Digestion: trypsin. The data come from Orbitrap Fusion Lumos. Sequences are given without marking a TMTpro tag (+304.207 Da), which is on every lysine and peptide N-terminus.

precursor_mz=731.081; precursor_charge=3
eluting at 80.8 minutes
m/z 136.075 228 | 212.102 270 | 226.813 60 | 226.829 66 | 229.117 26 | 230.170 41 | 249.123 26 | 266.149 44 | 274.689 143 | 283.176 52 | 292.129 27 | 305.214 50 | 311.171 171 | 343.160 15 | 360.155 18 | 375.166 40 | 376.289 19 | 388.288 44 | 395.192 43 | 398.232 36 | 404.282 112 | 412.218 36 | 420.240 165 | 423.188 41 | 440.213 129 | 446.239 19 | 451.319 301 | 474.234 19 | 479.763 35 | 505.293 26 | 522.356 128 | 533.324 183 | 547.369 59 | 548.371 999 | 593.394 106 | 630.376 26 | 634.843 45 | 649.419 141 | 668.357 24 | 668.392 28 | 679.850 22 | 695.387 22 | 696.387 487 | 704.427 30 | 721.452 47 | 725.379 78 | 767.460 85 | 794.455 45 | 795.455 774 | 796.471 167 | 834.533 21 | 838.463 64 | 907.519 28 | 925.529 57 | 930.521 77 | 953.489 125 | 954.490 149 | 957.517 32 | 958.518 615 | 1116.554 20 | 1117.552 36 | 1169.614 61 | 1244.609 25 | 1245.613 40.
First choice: AEYGIDYQLLQAAK, high
Modifications: only the fixed ones
Share of listed intensity explained: 20%
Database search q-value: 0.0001
Measured neutral mass: 2190.221 Da
Matched peaks: 451.319 is y1 | 522.356 is y2 | 593.394 is y3 | 721.452 is y4 | 834.533 is y5 | 505.293 is b2 | 668.357 is b3 | 725.379 is b4 | 838.463 is b5 | 953.489 is b6 | 1116.554 is b7 | 1244.609 is b8 | 704.427 is y4-NH3 | 136.075 is Imm-Y | 305.214 is whole tag | 954.490 is b6 isotope